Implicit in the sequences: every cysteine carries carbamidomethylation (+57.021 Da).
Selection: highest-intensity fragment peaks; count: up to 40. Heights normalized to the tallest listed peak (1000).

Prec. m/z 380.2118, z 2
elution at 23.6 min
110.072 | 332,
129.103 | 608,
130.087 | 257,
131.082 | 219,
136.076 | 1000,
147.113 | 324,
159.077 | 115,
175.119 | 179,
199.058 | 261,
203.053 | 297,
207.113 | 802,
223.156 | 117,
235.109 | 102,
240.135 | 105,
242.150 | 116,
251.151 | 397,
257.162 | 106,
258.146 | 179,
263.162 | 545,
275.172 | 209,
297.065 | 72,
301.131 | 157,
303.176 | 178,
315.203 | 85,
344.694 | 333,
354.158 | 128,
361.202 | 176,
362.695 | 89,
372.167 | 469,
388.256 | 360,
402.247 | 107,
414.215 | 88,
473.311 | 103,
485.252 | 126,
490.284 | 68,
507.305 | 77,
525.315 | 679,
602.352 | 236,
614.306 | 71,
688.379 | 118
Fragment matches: 147.113: y1+ | 275.172: y2+ | 388.256: y3+ | 525.315: y4+ | 263.162: y4++ | 688.379: y5+ | 344.694: y5++ | 235.109: b2+ | 372.167: b3+ | 485.252: b4+ | 129.103: y1-H2O+ | 130.087: y1-NH3+ | 257.162: y2-H2O+ | 258.146: y2-NH3+ | 507.305: y4-H2O+ | 354.158: b3-H2O+ | 207.113: a2+ | 223.156: internal HL-CO | 242.150: internal LQ | 251.151: internal HL | 301.131: internal YH | 414.215: internal YHL | 110.072: immonium H | 136.076: immonium Y
Assignment: AYHLQK
Confidence: 99%
PTMs: none
Chemical formula: C35H54N10O9
Mass error: +2.0 ppm
Bonds covered: 5 of 5
Neutral mass: 758.409 Da
Residues the ladder does not order: none

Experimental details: The sample comes from Homo sapiens. Peptides were generated by digestion with trypsin. MS/MS fragmentation: HCD.